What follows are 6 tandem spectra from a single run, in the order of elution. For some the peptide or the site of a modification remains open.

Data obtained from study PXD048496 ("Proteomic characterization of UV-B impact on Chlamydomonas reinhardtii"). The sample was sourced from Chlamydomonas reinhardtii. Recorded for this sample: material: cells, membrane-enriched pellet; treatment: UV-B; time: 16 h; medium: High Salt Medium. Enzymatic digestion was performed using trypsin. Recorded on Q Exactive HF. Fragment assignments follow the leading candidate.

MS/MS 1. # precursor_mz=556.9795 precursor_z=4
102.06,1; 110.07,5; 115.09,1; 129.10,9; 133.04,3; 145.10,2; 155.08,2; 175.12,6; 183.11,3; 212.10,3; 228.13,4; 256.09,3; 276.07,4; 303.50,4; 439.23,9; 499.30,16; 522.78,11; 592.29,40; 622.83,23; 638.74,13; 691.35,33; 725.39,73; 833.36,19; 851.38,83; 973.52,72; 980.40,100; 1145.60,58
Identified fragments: imm(H) at 110.07, imm(C(cam)) at 133.04, y1 at 175.12, y5 at 592.29, y6 at 691.35, y7 at 851.38
Suggested sequence: AC(+57.02)DLDRDC(+57.02)SSGHC(+57.02)VTGVC(+57.02)R [60%]

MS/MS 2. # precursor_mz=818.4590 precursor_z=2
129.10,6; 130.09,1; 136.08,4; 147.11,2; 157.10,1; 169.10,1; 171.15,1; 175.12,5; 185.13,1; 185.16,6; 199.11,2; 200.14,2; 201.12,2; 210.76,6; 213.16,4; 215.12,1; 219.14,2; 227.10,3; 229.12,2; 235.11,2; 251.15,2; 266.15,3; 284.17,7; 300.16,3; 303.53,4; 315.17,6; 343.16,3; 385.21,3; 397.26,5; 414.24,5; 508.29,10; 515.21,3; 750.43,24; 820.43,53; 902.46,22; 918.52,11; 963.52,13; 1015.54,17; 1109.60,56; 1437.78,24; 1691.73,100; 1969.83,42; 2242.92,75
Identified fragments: y1-H2O at 129.10, y1-NH3 at 130.09, y1 at 147.11, b2 at 200.14, y2 at 284.17, b3 at 315.17, y3 at 397.26, y9 at 1109.60
Suggested sequence: AKDLVEQNIDILHK [90%]
Calculated mass: 1634.8992 Da
Error: +2.6 ppm
Cleavages seen: 6 of 13
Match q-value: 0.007

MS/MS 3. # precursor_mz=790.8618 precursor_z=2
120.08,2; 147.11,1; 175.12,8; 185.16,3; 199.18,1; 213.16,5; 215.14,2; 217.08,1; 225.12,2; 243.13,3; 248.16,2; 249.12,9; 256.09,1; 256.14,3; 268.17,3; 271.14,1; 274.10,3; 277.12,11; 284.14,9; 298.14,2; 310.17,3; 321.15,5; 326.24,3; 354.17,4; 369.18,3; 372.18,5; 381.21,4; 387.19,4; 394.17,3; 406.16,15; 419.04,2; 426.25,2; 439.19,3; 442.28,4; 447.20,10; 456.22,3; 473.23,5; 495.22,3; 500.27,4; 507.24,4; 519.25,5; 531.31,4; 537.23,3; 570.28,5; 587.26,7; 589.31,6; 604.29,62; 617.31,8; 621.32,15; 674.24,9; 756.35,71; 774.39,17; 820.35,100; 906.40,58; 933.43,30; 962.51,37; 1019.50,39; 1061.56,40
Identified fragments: imm(F) at 120.08, y1 at 147.11, a2 at 249.12, b2 at 277.12, EEL internal at 372.18, b3 at 406.16, y4-CH4SO at 473.23, b4 at 519.25, y4 at 537.23, PADM(+15.99)QD internal at 674.24, y7-CH4SO at 756.35, y7 at 820.35, y8 at 933.43
Suggested sequence: FEELEIPADM(+15.99)QDK [99%]
Calculated mass: 1579.7076 Da
Error: +0.9 ppm
Cleavages seen: 7 of 12
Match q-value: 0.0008

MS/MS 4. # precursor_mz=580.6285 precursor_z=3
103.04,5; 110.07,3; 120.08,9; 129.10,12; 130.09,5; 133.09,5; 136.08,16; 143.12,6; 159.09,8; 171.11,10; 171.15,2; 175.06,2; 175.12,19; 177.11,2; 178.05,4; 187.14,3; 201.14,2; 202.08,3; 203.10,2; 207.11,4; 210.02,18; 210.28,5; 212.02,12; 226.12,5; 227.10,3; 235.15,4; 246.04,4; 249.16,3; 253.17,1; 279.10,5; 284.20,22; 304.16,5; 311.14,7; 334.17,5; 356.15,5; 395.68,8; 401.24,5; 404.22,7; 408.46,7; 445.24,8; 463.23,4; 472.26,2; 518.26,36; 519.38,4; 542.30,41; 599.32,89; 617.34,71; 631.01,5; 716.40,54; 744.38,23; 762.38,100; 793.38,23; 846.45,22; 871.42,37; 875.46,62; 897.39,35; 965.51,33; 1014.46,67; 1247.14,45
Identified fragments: imm(F) at 120.08, imm(Y) at 136.08, y1 at 175.12, b2-NH3 at 226.12, y3 at 404.22, y4 at 518.26, y5-H2O at 599.32, y5 at 617.34, y6 at 716.40
Suggested sequence: KNLFDYDQVVNTQR [90%]
Calculated mass: 1738.8638 Da
Error: -0.1 ppm
Cleavages seen: 5 of 13
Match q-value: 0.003

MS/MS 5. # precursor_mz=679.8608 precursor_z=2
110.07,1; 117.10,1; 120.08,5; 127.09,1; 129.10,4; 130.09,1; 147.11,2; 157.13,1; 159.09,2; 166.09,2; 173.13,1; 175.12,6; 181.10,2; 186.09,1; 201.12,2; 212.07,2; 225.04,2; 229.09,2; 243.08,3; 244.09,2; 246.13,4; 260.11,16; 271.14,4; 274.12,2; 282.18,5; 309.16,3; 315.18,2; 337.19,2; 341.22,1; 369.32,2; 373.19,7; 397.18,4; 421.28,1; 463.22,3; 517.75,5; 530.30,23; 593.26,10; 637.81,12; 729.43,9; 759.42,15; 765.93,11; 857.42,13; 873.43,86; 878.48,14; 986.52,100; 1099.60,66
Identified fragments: y1 at 175.12, QG internal at 186.09, b2 at 260.11, b3 at 373.19, y5 at 530.30, y8 at 873.43, y9 at 986.52, y10 at 1099.60
Suggested sequence: VC(+57.02)ILDIDVQGAR [90%]
Calculated mass: 1357.7024 Da
Error: +3.4 ppm
Cleavages seen: 5 of 11
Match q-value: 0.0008

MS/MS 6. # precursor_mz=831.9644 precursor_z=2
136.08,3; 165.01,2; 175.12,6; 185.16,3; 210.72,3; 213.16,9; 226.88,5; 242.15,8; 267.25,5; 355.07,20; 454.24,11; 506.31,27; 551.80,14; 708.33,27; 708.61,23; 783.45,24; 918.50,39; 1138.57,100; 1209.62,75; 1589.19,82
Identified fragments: imm(Y) at 136.08, y1 at 175.12, a2 at 185.16, b2 at 213.16, LQ internal at 242.15, y4 at 506.31, y8 at 918.50, y11 at 1209.62
Suggested sequence: VILQAGYSPLDFLAR [90%]
Calculated mass: 1661.9141 Da
Error: +0.1 ppm
Cleavages seen: 5 of 14
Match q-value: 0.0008